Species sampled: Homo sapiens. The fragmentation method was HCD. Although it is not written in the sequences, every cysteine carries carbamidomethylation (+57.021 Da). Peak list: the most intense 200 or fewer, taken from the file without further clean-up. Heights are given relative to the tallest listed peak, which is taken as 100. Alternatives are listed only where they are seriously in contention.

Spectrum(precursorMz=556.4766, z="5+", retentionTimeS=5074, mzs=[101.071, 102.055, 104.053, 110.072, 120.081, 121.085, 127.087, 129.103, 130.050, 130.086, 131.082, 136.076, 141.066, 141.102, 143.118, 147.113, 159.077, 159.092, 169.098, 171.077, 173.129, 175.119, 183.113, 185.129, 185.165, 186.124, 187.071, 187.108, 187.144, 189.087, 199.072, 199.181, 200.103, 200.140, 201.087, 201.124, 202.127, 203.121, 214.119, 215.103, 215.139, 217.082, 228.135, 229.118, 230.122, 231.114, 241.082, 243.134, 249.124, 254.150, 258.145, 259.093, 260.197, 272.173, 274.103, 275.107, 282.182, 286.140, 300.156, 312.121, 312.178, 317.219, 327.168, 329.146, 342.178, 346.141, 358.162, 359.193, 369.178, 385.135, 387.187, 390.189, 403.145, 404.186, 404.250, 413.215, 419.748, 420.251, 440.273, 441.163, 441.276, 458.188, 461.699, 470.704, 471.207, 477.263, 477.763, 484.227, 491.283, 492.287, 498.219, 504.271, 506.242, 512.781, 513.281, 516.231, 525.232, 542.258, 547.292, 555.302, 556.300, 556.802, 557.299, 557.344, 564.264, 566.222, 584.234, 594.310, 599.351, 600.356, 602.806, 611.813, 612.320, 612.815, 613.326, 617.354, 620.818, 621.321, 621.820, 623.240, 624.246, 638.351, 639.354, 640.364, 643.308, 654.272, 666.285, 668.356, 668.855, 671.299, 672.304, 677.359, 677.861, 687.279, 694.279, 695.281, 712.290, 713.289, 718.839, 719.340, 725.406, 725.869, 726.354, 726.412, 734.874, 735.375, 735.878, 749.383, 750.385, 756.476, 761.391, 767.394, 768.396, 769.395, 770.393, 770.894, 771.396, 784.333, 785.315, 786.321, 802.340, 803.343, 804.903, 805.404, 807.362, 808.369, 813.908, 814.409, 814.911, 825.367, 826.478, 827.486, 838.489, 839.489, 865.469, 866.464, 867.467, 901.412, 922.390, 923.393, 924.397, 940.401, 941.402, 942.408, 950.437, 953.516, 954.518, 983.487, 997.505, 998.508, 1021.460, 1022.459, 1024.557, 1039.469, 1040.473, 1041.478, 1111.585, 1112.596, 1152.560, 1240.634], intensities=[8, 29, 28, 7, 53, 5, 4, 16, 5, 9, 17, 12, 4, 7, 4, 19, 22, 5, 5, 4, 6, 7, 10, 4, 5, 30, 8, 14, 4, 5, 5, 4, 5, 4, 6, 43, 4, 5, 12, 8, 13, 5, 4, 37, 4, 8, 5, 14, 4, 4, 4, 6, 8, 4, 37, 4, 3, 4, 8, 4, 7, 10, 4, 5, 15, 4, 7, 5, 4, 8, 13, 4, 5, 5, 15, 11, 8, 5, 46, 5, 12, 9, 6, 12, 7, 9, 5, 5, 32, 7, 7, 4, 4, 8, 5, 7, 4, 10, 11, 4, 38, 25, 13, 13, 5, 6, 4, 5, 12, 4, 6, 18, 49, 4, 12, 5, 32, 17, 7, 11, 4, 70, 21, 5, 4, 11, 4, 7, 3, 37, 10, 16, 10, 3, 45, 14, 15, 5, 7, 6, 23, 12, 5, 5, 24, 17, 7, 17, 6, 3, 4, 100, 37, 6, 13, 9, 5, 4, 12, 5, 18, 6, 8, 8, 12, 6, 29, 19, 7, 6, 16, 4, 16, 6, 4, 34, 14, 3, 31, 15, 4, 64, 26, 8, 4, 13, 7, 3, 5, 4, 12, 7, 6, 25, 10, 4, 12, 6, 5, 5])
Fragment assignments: y1 (147.113), y3 (440.273), y5 (612.320), y6 (725.406), y7 (838.489), y7 2+ (419.748), y8 (953.516), y8 2+ (477.263), y9 (1024.557), y9 2+ (512.781), y10 (1111.585), y11 (1240.634), y11 2+ (620.818), y12 2+ (677.359), y13 2+ (734.874), y14 2+ (770.393), y15 2+ (813.908), b2 (217.082), b5 (584.234), b7 (712.290), b8 (825.367), b9 (940.401), b9 2+ (470.704), b10 (1039.469), b11 (1152.560), y1-H2O (129.103), y1-NH3 (130.086), y5-H2O (594.310), y9-NH3 2+ (504.271), y10-H2O 2+ (547.292), y11-H2O 2+ (611.813), y12-H2O 2+ (668.356), y13-H2O 2+ (725.869), y13-NH3 2+ (726.354), y14-H2O 2+ (761.391), y15-H2O 2+ (804.903), b2-H2O (199.072), b5-H2O (566.222), b6-H2O (623.240), b6-H2O 2+ (312.121), b7-H2O (694.279), b8-H2O (807.362), b8-H2O 2+ (404.186), b9-H2O (922.390), b9-H2O 2+ (461.699), b10-H2O (1021.460), a1 (102.055), a2 (189.087), TG-CO internal (131.082), TG-H2O internal (141.066), TG internal (159.077), LS-CO internal (173.129), LS-H2O internal (183.113), AI internal (185.129), AD internal (187.071), DV-CO internal (187.108), LS internal (201.124), DV internal (215.103), LE-CO internal (215.139), ID internal (229.118), LE internal (243.134), SAD internal (274.103), LGD internal (286.140), AID internal (300.156), DLE internal (358.162), LSAD internal (387.187), ESAD internal (403.145), immonium H (110.072), LS internal iso1 (202.127), ID internal iso1 (230.122), SAD internal iso1 (275.107), y7 2+ iso1 (420.251), y3 iso1 (441.276), b9 2+ iso1 (471.207), y8 2+ iso1 (477.763), y9 2+ iso1 (513.281), y5 iso1 (613.326), y11 2+ iso1 (621.321), y11 2+ iso2 (621.820), b6-H2O iso1 (624.246), y12-H2O 2+ iso1 (668.855), y12 2+ iso1 (677.861), b7-H2O iso1 (695.281), b7 iso1 (713.289), y6 iso1 (726.412), y13 2+ iso1 (735.375), y13 2+ iso2 (735.878), y14 2+ iso1 (770.894), y14 2+ iso2 (771.396), y15-H2O 2+ iso1 (805.404), b8-H2O iso1 (808.369), y15 2+ iso1 (814.409), y15 2+ iso2 (814.911), y7 iso1 (839.489), b9-H2O iso1 (923.393), b9-H2O iso2 (924.397), b9 iso1 (941.402), b9 iso2 (942.408), y8 iso1 (954.518), b10-H2O iso1 (1022.459), b10 iso1 (1040.473), b10 iso2 (1041.478), y10 iso1 (1112.596)
Best match: Q(+0.98)SEHTGAIDVLSADLESADLLGDHRK
ID confidence: 99%
Other possibilities: none
Mods: deamidation on Q1
Molecular formula: C116H188N34O45
Source protein: Protein TMED8 (TMED8, Q6PL24)
Location: 126-151
Taxon: Homo sapiens